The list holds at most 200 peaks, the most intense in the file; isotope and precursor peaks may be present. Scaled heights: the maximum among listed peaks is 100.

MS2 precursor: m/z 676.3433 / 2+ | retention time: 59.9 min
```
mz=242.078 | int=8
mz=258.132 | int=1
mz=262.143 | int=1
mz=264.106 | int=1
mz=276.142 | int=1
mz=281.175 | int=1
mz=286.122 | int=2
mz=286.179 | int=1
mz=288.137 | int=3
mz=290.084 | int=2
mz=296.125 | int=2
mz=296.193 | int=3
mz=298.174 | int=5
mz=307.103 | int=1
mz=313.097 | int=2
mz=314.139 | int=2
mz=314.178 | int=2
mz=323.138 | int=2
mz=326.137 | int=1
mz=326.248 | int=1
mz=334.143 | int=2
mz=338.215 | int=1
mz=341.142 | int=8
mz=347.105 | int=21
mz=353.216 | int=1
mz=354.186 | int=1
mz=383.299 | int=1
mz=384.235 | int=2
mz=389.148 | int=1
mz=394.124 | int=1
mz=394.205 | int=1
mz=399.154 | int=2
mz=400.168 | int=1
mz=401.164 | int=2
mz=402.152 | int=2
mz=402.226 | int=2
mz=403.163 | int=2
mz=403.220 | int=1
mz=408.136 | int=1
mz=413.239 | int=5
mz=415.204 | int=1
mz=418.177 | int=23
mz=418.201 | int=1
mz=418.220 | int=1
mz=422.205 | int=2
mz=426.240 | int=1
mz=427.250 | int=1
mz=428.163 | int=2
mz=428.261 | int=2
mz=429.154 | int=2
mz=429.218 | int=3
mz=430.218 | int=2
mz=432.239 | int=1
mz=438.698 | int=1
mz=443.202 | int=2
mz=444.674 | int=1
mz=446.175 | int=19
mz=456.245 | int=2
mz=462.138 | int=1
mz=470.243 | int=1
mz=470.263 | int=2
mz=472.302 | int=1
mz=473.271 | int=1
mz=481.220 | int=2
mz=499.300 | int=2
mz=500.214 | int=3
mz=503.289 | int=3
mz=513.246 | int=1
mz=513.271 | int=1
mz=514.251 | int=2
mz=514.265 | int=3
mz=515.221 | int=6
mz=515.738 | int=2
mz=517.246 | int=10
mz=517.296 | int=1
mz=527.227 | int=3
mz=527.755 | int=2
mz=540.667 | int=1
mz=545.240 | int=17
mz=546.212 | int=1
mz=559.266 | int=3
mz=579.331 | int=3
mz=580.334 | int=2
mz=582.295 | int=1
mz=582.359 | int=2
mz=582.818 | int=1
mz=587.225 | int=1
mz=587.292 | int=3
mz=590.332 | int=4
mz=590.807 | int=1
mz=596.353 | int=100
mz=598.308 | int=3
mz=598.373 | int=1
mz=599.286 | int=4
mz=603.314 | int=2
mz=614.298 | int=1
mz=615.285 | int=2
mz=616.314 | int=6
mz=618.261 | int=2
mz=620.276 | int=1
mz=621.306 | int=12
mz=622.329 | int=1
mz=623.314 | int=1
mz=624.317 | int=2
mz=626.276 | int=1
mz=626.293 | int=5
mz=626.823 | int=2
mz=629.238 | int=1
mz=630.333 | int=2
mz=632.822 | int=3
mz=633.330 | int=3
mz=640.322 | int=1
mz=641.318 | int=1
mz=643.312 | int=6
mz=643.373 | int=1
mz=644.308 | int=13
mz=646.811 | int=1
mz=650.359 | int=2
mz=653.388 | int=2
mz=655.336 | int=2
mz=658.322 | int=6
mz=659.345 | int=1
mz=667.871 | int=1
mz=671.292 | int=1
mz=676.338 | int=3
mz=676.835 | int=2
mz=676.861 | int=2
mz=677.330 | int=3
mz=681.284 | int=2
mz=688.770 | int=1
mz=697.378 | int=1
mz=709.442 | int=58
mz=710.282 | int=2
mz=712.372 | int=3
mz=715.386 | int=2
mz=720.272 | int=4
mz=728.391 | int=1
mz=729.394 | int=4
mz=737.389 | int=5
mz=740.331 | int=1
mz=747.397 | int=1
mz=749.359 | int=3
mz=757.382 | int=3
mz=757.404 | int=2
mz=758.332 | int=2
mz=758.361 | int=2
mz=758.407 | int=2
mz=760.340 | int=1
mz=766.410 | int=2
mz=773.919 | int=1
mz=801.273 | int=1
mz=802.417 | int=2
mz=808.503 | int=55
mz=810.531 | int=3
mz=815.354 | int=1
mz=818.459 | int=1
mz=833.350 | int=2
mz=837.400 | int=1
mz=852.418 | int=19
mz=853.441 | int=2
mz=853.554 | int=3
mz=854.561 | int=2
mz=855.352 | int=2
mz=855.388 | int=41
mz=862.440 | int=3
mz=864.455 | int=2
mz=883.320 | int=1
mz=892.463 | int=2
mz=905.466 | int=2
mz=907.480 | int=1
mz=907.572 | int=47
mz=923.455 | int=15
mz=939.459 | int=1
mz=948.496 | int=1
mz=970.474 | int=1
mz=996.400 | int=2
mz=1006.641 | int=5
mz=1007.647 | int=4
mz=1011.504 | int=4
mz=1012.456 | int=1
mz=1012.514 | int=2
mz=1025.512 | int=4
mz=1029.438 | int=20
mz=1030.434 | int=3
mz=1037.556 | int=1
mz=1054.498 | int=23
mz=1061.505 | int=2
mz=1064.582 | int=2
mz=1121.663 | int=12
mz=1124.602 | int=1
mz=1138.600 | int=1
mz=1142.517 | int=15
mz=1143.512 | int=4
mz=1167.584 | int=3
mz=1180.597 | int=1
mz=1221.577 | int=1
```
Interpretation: SPIMADFSSQIR (very likely, 90%)
Modifications: none
Precursor mass error: +8.8 ppm
Cleavages seen: 8 of 11
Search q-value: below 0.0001
Species: Homo sapiens
Measured neutral mass: 1350.672 Da
Residues whose order the peaks leave open: S9-R12
Identified fragments: b3 (298.17); y7-NH3^2 (418.20); b4 (429.22); b4 M+1 (430.22); y4 (503.29); y9^2 (527.76); y5 (590.33); b6 (615.29); y11-NH3^2 (624.32); y11^2 (632.82); y11^2 M+1 (633.33); precursor^2 (676.34); precursor^2 M+1 (676.84); y6 (737.39); y7 (852.42); y8 (923.46); y9 (1054.50); y10 (1167.58)

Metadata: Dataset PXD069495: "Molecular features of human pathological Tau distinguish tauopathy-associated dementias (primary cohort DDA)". The sample derives from Homo sapiens. Protein cleavage by trypsin. Tandem mass spectra were obtained on timsTOF Pro.